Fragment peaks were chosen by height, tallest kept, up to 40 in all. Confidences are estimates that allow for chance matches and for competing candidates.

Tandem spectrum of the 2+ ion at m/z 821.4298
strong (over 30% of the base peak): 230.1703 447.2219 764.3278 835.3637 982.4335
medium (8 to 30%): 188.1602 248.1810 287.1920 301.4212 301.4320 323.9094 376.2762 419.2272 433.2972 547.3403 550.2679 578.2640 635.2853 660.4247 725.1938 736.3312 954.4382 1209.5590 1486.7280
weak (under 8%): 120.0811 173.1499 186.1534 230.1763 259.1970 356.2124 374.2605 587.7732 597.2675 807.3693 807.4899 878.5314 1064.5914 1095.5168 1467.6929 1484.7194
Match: (+229.16)-GC(+57.02)MGEAFLNGK(+229.16), probability 99%
Mods: a TMT 6/10/11-plex tag on the N-terminus, carbamidomethylation on C2 and a TMT 6/10/11-plex tag on K11
Molecular formula: C65[13C]8H118N16[15N]2O20S2
Mass error: +1.8 ppm
Intensity explained: 79%
Species: Mus musculus
Precursor neutral mass: 1640.845 Da
Peak annotations: 376.2762 = y1; 433.2972 = y2; 547.3403 = y3; 660.4247 = y4; 807.4899 = y5; 878.5314 = y6; 1064.5914 = y8; 287.1920 = b1; 447.2219 = b2; 578.2640 = b3; 635.2853 = b4; 764.3278 = b5; 835.3637 = b6; 982.4335 = b7; 1095.5168 = b8; 1209.5590 = b9; 259.1970 = a1; 419.2272 = a2; 550.2679 = a3; 736.3312 = a5; 807.3693 = a6; 954.4382 = a7; 120.0811 = imm(F); 230.1703 = cleaved tag

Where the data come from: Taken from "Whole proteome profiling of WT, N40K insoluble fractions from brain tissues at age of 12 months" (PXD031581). Species sampled: Mus musculus. Conditions of this sample: run type: fraction series; material: hippocampus; time: 12 months of age; extract: RIPA-insoluble fraction (8 M urea, 2% SDS); tmt mix: wild type and N40K transgenic; fraction: 15. Cleaved with trypsin. Instrument = Q Exactive HF; fragmentation = HCD.